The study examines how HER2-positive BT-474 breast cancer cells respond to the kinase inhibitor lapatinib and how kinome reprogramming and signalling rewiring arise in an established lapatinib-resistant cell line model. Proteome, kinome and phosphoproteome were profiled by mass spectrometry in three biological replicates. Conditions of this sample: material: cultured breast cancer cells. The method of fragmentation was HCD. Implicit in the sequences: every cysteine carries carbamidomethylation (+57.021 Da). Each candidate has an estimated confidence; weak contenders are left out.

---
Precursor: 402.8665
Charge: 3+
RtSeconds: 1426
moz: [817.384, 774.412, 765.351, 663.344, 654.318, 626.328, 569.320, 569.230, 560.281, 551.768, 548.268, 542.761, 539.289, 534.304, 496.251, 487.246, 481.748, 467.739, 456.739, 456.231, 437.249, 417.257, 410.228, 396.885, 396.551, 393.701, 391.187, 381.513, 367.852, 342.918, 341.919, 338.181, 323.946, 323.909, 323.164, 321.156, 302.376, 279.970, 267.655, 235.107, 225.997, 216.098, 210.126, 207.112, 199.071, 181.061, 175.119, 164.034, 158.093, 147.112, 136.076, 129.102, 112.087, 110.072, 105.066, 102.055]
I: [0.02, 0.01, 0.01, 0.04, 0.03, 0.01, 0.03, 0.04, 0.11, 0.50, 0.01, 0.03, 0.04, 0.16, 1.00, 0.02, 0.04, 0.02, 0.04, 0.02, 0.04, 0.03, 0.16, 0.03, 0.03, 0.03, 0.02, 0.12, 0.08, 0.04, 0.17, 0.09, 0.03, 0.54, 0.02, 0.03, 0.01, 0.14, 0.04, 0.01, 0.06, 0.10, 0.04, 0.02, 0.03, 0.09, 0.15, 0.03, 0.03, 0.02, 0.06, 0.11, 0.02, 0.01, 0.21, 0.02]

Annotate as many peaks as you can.
mz,ion
175.119,y1
338.181,y2
437.249,y3
534.304,y4
267.655,y4^2+
663.344,y5
410.228,y6^2+
467.739,y7^2+
496.251,y8^2+
560.281,y9^2+
216.098,b2
158.093,y1-NH3
321.156,y2-NH3
487.246,y8-H2O^2+
551.768,y9-NH3^2+
199.071,b2-NH3
102.055,imm. E
112.087,imm. R-NH3
136.076,imm. Y

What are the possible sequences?
* SQGDREPVYR (99%)

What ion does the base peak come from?
m/z: 496.251 | Ion: y8^2+ | Description: the last 8 residues (GDREPVYR), charge 2+